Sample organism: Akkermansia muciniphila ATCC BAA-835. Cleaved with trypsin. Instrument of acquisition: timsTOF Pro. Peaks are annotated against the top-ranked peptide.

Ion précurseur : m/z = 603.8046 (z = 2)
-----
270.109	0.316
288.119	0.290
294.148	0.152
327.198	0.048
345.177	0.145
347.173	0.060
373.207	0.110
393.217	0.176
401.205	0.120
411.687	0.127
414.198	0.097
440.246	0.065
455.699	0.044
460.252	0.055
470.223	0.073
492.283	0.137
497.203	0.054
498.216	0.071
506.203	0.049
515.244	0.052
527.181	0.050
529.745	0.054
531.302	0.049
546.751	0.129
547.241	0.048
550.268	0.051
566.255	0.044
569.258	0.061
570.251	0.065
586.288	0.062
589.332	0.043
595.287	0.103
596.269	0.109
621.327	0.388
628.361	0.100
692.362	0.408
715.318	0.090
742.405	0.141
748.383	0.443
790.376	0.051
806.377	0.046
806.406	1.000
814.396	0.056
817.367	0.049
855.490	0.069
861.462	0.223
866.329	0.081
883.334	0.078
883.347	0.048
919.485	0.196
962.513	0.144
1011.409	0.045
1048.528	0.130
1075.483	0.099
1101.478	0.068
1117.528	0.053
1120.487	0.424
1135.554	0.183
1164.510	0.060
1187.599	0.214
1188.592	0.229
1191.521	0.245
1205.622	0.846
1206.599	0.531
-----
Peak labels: 270.11 -> b3-H2O, 288.12 -> b3, 294.15 -> y2, 373.21 -> a4, 393.22 -> y3, 401.21 -> b4, 414.20 -> internal-NAEV, 460.25 -> y8²⁺, 492.28 -> y4, 498.22 -> b5-NH3, 515.24 -> b5, 569.26 -> b6-NH3, 586.29 -> b6, 595.29 -> p-NH3²⁺, 621.33 -> y5, 628.36 -> y6-CH4SO, 692.36 -> y6, 715.32 -> b7, 742.41 -> y7-CH4SO, 806.41 -> y7, 814.40 -> b8, 855.49 -> y8-CH4SO, 919.49 -> y8, 1048.53 -> y9, 1135.55 -> y10, 1206.60 -> p
Best candidate: ASEINAEVVM[Oxidation]K, secure
PTMs: oxidation on M10
Share of listed intensity explained: 52%
Bonds covered: 9 of 10
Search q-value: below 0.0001
Source protein: Uridylate kinase (pyrH, B2UKM0)
Location: 154-164
Precursor neutral mass: 1205.595 Da
Order not fixed by the main ion series: M10-K11